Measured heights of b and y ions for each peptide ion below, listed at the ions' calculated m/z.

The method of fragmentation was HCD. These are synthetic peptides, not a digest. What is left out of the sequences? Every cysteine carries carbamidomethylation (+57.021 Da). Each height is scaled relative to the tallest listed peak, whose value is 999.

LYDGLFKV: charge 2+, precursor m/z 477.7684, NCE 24
118.086=40 <y(1)>
246.181=80 <y(2)>
277.155=260 <b(2)>
392.182=80 <b(3)>
393.250=70 <y(3)>
419.229=20 <b(7)(2+)>
421.226=20 <y(7)(2+)>
449.203=20 <b(4)>
506.334=20 <y(4)>
562.287=30 <b(5)>
563.355=170 <y(5)>
678.382=999 <y(6)>
709.356=40 <b(6)>
837.451=30 <b(7)>
841.445=360 <y(7)>

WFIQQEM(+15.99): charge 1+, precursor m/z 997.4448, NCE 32
166.053=519 <y(1)>
295.096=180 <y(2)>
334.155=999 <b(2)>
423.154=140 <y(3)>
447.239=320 <b(3)>
551.213=70 <y(4)>
575.298=110 <b(4)>
664.297=60 <y(5)>

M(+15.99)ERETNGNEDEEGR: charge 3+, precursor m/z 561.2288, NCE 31
175.119=60 <y(1)>
232.140=340 <y(2)>
277.085=70 <b(2)>
361.183=480 <y(3)>
389.163=100 <b(6)(2+)>
417.674=70 <b(7)(2+)>
490.226=629 <y(4)>
539.217=100 <b(9)(2+)>
605.253=999 <y(5)>
663.277=90 <b(5)>
734.295=460 <y(6)>
777.320=340 <b(6)>
834.341=310 <b(7)>
848.338=70 <y(7)>
905.360=110 <y(8)>
948.384=120 <b(8)>

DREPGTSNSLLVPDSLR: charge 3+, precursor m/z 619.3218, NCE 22
294.161=220 <y(5)(2+)>
343.695=70 <y(6)(2+)>
375.235=20 <y(3)>
401.178=30 <b(3)>
429.191=20 <b(8)(2+)>
472.707=170 <b(9)(2+)>
490.262=10 <y(4)>
529.249=230 <b(10)(2+)>
585.791=500 <b(11)(2+)>
587.315=999 <y(5)>
635.325=330 <b(12)(2+)>
656.300=20 <b(6)>
686.383=360 <y(6)>
743.332=20 <b(7)>
799.467=400 <y(7)>
857.375=30 <b(8)>
912.551=40 <y(8)>
944.407=90 <b(9)>
999.583=20 <y(9)>
1057.491=140 <b(10)>
1170.575=90 <b(11)>
1269.643=40 <b(12)>